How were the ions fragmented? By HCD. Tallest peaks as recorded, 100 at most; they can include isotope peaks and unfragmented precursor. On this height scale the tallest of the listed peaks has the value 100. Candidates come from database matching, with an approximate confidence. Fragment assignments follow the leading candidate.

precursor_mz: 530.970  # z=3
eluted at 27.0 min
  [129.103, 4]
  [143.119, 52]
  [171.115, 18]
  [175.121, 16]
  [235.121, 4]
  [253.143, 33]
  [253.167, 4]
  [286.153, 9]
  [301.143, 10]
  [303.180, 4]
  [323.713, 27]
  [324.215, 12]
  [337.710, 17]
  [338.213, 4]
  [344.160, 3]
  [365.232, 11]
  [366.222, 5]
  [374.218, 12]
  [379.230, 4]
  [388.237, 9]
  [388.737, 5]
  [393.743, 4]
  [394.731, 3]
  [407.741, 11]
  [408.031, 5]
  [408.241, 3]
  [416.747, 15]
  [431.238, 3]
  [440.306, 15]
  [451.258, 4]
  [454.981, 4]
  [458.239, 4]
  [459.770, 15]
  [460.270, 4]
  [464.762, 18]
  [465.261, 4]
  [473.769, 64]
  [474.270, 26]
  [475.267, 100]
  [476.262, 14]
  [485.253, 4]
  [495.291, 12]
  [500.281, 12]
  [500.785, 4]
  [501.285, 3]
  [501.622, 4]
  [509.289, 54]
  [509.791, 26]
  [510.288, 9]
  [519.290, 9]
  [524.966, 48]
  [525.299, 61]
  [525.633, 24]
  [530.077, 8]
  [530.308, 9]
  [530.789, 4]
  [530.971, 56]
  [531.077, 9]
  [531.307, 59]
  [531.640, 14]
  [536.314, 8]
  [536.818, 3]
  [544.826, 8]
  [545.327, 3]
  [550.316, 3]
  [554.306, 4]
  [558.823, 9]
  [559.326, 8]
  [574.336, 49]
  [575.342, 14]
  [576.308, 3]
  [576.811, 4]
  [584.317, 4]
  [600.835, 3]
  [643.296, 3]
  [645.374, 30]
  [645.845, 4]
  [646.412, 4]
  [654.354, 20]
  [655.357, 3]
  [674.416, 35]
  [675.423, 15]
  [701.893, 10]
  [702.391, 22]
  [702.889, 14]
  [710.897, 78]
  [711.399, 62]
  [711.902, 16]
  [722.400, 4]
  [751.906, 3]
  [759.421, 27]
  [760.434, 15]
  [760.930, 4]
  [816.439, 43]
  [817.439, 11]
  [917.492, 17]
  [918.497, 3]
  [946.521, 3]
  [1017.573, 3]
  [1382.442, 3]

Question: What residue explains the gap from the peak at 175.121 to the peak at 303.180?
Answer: Subtraction gives 128.059, which matches the residue mass of glutamine (Q) (128.059).

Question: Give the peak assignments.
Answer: 475.27 y4, 710.90 y13²⁺, 473.77 b9²⁺, 711.40 y13²⁺ 13C, 525.30 precursor-NH3³⁺, 531.31 precursor³⁺ 13C, 530.97 precursor³⁺, 509.29 b10²⁺, 143.12 a2, 574.34 y5, 524.97 precursor-H2O³⁺, 816.44 y8, 674.42 b6, 645.37 y6, 759.42 y7, 509.79 b10²⁺ 13C, 474.27 y13³⁺, 525.63 precursor-NH3³⁺ 13C, 702.39 y13-NH3²⁺, 654.35 y12²⁺, 171.12 b2, 464.76 b9-H2O²⁺, 337.71 b6²⁺, 917.49 y9, 175.12 y1, 711.90 y13²⁺ 13C2, 760.43 y14²⁺, 416.75 b8²⁺, 440.31 b4, 675.42 b6 13C, 702.89 y13-NH3²⁺ 13C, 575.34 y5 13C, 531.64 precursor³⁺ 13C2, 500.28 b10-H2O²⁺, 374.22 y3, 817.44 y8 13C, 407.74 b8-H2O²⁺, 701.89 y13-H2O²⁺, 510.29 b10²⁺ 13C2, 558.82 b11²⁺, 388.24 b7²⁺, 286.15 y2-NH3, 559.33 b11²⁺ 13C, 388.74 b7²⁺ 13C, 645.85 y12-NH3²⁺, 458.24 y4-NH3, 760.93 y14²⁺ 13C, 465.26 b9-H2O²⁺ 13C, 379.23 b7-H2O²⁺, 338.21 b6²⁺ 13C, 235.12 internal PH, 303.18 y2, 500.79 b10-H2O²⁺ 13C, 576.81 y11²⁺ 13C, 918.50 y9 13C, 946.52 b9, 600.84 b12-NH3²⁺, 408.24 b8-H2O²⁺ 13C, 1017.57 b10, 550.32 b11-NH3²⁺, 576.31 y11²⁺, 344.16 internal TGNA, 501.29 b10-H2O²⁺ 13C2

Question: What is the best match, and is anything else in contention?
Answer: AVLRPHTGNAVTAQR
Probability: 99%